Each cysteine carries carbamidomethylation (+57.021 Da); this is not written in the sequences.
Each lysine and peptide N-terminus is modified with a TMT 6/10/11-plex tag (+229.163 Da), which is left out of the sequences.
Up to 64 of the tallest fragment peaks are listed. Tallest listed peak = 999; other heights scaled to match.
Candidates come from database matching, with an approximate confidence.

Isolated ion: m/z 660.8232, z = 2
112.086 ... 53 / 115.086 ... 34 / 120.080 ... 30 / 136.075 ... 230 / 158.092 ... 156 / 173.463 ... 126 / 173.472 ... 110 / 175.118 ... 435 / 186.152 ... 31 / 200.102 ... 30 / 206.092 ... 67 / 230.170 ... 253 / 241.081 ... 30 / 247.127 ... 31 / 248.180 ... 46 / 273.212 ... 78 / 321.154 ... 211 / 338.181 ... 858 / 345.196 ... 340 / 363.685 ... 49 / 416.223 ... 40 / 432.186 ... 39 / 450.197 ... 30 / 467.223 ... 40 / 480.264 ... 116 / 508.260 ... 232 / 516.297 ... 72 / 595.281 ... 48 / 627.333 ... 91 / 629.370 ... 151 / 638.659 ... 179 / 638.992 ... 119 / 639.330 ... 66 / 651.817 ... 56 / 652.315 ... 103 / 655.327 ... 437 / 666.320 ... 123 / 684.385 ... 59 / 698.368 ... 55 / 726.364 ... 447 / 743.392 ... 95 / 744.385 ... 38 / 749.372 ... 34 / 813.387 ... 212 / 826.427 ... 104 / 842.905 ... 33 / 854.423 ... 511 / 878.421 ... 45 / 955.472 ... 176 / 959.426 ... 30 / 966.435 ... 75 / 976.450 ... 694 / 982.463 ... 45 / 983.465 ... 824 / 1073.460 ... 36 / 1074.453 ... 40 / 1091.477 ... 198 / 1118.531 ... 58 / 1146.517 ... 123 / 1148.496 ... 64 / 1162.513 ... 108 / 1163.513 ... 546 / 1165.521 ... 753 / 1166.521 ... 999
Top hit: DYFAQEYR
Posterior probability: 99%
Runners-up: none close
Elemental formula: C58[13C]4H86N13[15N]O18 | Calculated mass: 1319.6349 Da | Backbone bonds with an ion: 7 of 7 | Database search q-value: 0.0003 | Neutral mass: 1319.632 Da
Fragment annotation: 112.086 = immonium R-NH3, 120.080 = immonium F, 136.075 = immonium Y, 158.092 = y1-NH3, 175.118 = y1, 200.102 = int(AQ), 230.170 = tag ion, 321.154 = y2-NH3, 338.181 = y2, 345.196 = b1, 450.197 = y3-NH3, 467.223 = y3, 480.264 = a2, 508.260 = b2, 595.281 = y4, 627.333 = a3, 651.817 = p-H2O^2+, 652.315 = p-NH3^2+, 655.327 = b3, 666.320 = y5, 698.368 = a4, 726.364 = b4, 813.387 = y6, 826.427 = a5, 854.423 = b5, 955.472 = a6, 959.426 = y7-NH3, 966.435 = b6-NH3, 976.450 = y7, 983.465 = b6

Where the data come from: Organism of origin: Thermochaetoides thermophila. The sample: strain: CGMCC 3.17990; material: mycelium; medium: CCM medium; time: 3 days growth; temperature: 30, 50 and 55 °C mixed in one TMT set; fraction: 11. For digestion, trypsin was used. Acquired on Q Exactive Plus with HCD.